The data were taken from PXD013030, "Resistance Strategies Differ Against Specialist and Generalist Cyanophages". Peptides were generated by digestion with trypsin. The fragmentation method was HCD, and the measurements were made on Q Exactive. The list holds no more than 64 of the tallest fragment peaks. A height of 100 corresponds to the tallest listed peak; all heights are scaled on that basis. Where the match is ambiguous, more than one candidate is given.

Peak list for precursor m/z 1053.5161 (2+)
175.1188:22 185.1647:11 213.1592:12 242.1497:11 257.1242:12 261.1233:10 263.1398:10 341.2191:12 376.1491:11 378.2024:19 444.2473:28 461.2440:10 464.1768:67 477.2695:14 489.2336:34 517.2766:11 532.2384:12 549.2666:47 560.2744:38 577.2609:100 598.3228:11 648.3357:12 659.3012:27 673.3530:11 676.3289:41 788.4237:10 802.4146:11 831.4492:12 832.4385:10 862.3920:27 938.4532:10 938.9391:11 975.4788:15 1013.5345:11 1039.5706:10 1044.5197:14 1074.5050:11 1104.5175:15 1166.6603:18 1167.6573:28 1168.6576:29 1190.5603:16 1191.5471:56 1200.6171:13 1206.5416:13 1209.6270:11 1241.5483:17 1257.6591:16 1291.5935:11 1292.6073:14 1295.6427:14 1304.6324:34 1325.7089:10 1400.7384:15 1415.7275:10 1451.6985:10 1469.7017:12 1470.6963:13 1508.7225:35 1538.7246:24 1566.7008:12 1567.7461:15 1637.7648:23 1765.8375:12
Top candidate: VLQQEGFISEISEQ[Deamidated]GEGVR (probable, 95%)
Formula: C90H144N24O34 | Theoretical neutral mass: 2105.0277 Da | Measured neutral mass: 2105.018 Da | Residues whose order the peaks leave open: V1-L2, S12-Q14, G15-V18
Labelled peaks:
mz,ion
175.12,y1
517.28,y5
862.39,y8
975.48,y9
1104.52,y10
1191.55,y11
1304.63,y12
1451.70,y13
1508.72,y14
1637.76,y15
1765.84,y16
213.16,b2
341.22,b3
598.32,b5
802.41,b7
938.94,y17-NH3²⁺
185.16,a2
1044.52,precursor-H2O²⁺